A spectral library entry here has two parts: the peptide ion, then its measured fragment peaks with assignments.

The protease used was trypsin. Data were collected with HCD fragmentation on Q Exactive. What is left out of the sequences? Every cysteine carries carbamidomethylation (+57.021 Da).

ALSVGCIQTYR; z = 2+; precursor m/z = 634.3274
101.071 | 9 "immonium Q",
102.055 | 3,
104.053 | 3,
110.072 | 24,
112.088 | 3 "immonium R-17",
120.081 | 20,
129.103 | 16,
130.087 | 5,
133.042 | 3 "immonium C(cam)",
136.076 | 21 "immonium Y",
141.103 | 3,
143.119 | 4,
144.081 | 6,
145.097 | 3,
147.113 | 4,
157.062 | 2,
157.134 | 48 "a(2)",
159.093 | 3,
159.113 | 25 "int. SV-28",
169.098 | 9 "int. SV-18",
175.119 | 17 "y(1)",
185.129 | 32 "b(2)",
185.163 | 2,
186.124 | 14,
187.108 | 10 "int. SV",
187.144 | 5,
199.181 | 3,
201.123 | 3 "int. LS",
204.135 | 3,
226.120 | 3,
242.150 | 4 "int. IQ",
251.152 | 4,
254.150 | 23 "b(3)-18",
258.146 | 3,
272.103 | 4,
272.161 | 16 "b(3)",
301.485 | 4,
301.520 | 5,
313.189 | 2,
325.223 | 5,
338.180 | 3 "y(2)",
353.218 | 3 "b(4)-18",
421.258 | 3,
439.230 | 11 "y(3)",
567.289 | 16 "y(4)",
604.285 | 3,
616.289 | 3,
625.822 | 4,
680.371 | 12 "y(5)",
697.237 | 2,
734.363 | 11,
750.918 | 3,
779.409 | 4,
806.425 | 3,
822.406 | 3,
840.413 | 18,
880.403 | 3 "y(7)-17",
895.501 | 3,
897.426 | 100 "y(7)",
913.534 | 22,
949.498 | 5,
996.498 | 19 "y(8)",
1025.483 | 4,
1083.526 | 50 "y(9)"
Match probability: 0.99

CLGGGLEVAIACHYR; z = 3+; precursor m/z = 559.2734
101.071 | 9,
102.056 | 7 "immonium E",
104.053 | 9,
110.072 | 12 "immonium H",
120.081 | 15,
129.102 | 10,
130.087 | 8,
133.043 | 22 "a(1)",
136.076 | 12 "immonium Y",
143.118 | 9 "int. LG-28",
147.113 | 10,
155.118 | 11,
156.077 | 4,
157.134 | 6,
159.076 | 7,
159.092 | 8,
161.038 | 8,
171.113 | 10 "int. LG",
171.149 | 6,
173.129 | 5,
175.120 | 11 "y(1)",
183.113 | 10,
187.071 | 4,
201.108 | 5,
201.123 | 6,
228.136 | 5 "int. LGG",
229.100 | 15,
243.135 | 4 "int. LE",
246.127 | 100 "a(2)",
257.161 | 13,
260.197 | 4,
274.123 | 10 "b(2)",
285.157 | 7 "int. LGGG",
290.133 | 5,
300.156 | 5 "int. GLE",
331.144 | 6 "b(3)",
338.182 | 7 "y(2)",
386.202 | 4,
410.200 | 6 "y(6)^2+",
414.198 | 11,
445.719 | 7 "y(7)^2+",
475.242 | 7 "y(3)",
485.271 | 4,
495.259 | 6,
513.267 | 5,
584.303 | 6,
635.272 | 20 "y(4)",
669.304 | 4 "b(7)-18",
687.314 | 9 "b(7)",
701.848 | 12 "y(13)^2+",
703.423 | 7,
706.309 | 52 "y(5)",
717.409 | 5,
718.415 | 8,
719.427 | 6,
786.378 | 4 "b(8)",
802.490 | 5,
819.395 | 33 "y(6)",
832.460 | 10,
833.466 | 17,
890.431 | 56 "y(7)",
989.500 | 24 "y(8)",
1003.568 | 15,
1118.544 | 14 "y(9)"
Match probability: 0.99

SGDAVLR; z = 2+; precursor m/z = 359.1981
102.056 | 7,
112.087 | 3 "immonium R-17",
116.071 | 4,
117.066 | 4 "a(2)",
119.049 | 7,
129.066 | 7,
129.102 | 4,
130.087 | 2,
135.069 | 2,
136.076 | 100,
143.118 | 1,
145.061 | 7 "b(2)",
147.113 | 5,
157.108 | 1 "y(1)-18",
158.093 | 5 "y(1)-17",
173.128 | 3,
175.119 | 48 "y(1)",
194.103 | 23,
195.076 | 1,
212.103 | 3,
213.087 | 4,
230.114 | 3,
231.097 | 3,
240.098 | 5,
244.166 | 4,
246.154 | 7,
250.645 | 5,
253.166 | 12,
258.108 | 1,
260.088 | 3 "b(3)",
264.641 | 3,
270.193 | 6 "y(2)-18",
272.136 | 2,
273.120 | 5,
288.203 | 4 "y(2)",
290.146 | 33,
304.161 | 1,
309.666 | 3,
323.171 | 4,
323.664 | 3,
332.177 | 10,
345.225 | 4,
346.227 | 5,
369.188 | 4,
370.172 | 8,
371.242 | 5,
382.208 | 3,
387.199 | 74,
387.266 | 4,
399.234 | 11,
415.191 | 5,
443.188 | 3,
458.310 | 12 "y(4)",
482.728 | 3,
500.284 | 35,
528.279 | 66,
550.260 | 4,
570.342 | 1,
573.335 | 8 "y(5)",
586.319 | 3,
603.338 | 3,
630.358 | 6 "y(6)",
663.347 | 9,
691.337 | 5
Match probability: 0.85
Not ruled out: SGDGLLR (prob. 0.05)

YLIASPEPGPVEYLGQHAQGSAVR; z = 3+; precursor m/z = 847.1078
110.072 | 9 "immonium H",
120.081 | 11,
129.103 | 7,
136.076 | 27 "immonium Y",
147.113 | 8,
171.112 | 4 "int. LG",
175.119 | 12 "y(1)",
183.149 | 8,
185.129 | 7 "int. IA",
199.108 | 9 "int. PE-28",
201.124 | 4,
211.144 | 10,
213.160 | 3,
225.160 | 4,
227.103 | 10 "int. PE",
234.123 | 8,
249.160 | 34 "a(2)",
262.119 | 10,
272.161 | 8 "int. IAS",
276.135 | 7,
277.155 | 47 "b(2)",
301.511 | 7,
319.139 | 19,
341.219 | 8,
357.216 | 3,
390.239 | 9 "b(3)",
416.252 | 15,
435.225 | 7,
438.214 | 19,
450.271 | 11,
466.209 | 26,
537.283 | 4,
557.784 | 7,
565.279 | 8,
589.303 | 11,
617.343 | 3 "y(6)",
688.360 | 9 "y(7)",
701.366 | 4,
793.915 | 7,
806.410 | 13 "y(15)^2+",
825.424 | 9 "y(8)",
829.405 | 4,
835.421 | 4,
837.939 | 4,
856.422 | 9,
883.454 | 100 "y(17)^2+",
938.971 | 4 "y(18)-18^2+",
947.975 | 3 "y(18)^2+",
996.503 | 37 "y(19)^2+",
1010.503 | 12 "y(10)",
1040.022 | 18 "y(20)^2+",
1041.011 | 4,
1075.522 | 11 "y(21)^2+",
1089.567 | 4,
1097.512 | 7,
1114.551 | 31,
1123.587 | 8 "y(11)",
1126.555 | 23,
1132.578 | 4,
1149.577 | 7,
1150.566 | 4,
1286.648 | 7 "y(12)",
1380.683 | 8,
1766.908 | 3
Match probability: 0.90

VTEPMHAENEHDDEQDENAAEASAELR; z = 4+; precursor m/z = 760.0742
102.055 | 30 "immonium E",
143.081 | 5 "int. AA",
158.093 | 7 "y(1)-17",
159.076 | 5 "int. AS",
173.092 | 10 "int. AE-28",
173.129 | 12 "a(2)",
175.119 | 12 "y(1)",
183.113 | 13 "b(2)-18",
186.087 | 5 "int. NA",
201.087 | 22 "int. AE",
201.123 | 16 "b(2)",
226.082 | 5 "int. EN-18",
244.092 | 5 "int. EN",
245.077 | 8 "int. DE",
272.123 | 5 "int. AAE",
288.203 | 33 "y(2)",
312.156 | 13 "b(3)-18",
359.118 | 5 "int. DEN",
417.246 | 14 "y(3)",
488.283 | 33 "y(4)",
575.315 | 81 "y(5)",
626.577 | 6 "b(16)^3+",
646.352 | 100 "y(6)",
659.249 | 5,
701.932 | 6,
707.606 | 9 "b(18)^3+",
725.282 | 5,
725.946 | 7,
731.290 | 36 "b(19)^3+",
753.297 | 7 "b(13)^2+",
757.385 | 16 "y(7)-18",
774.782 | 6,
775.396 | 100 "y(7)",
817.822 | 13 "b(14)^2+",
828.418 | 5 "y(8)-18",
830.298 | 5,
839.307 | 12,
846.432 | 70 "y(8)",
881.851 | 24 "b(15)^2+",
889.828 | 6,
890.339 | 7,
896.327 | 8,
917.479 | 15,
930.346 | 5,
930.853 | 8 "b(16)-17^2+",
931.850 | 17,
939.368 | 42 "b(16)^2+",
952.341 | 5,
989.882 | 5,
994.871 | 6,
1003.888 | 56 "b(17)^2+",
1031.524 | 7,
1038.390 | 6,
1046.900 | 6,
1051.895 | 5 "b(18)-18^2+",
1052.399 | 15 "b(18)-17^2+",
1060.910 | 57 "b(18)^2+",
1087.425 | 8 "b(19)-18^2+",
1087.921 | 13 "b(19)-17^2+",
1088.405 | 10,
1096.429 | 30 "b(19)^2+",
1123.417 | 6,
1131.957 | 11 "b(20)^2+",
1196.460 | 5 "b(21)^2+"
Match probability: 0.99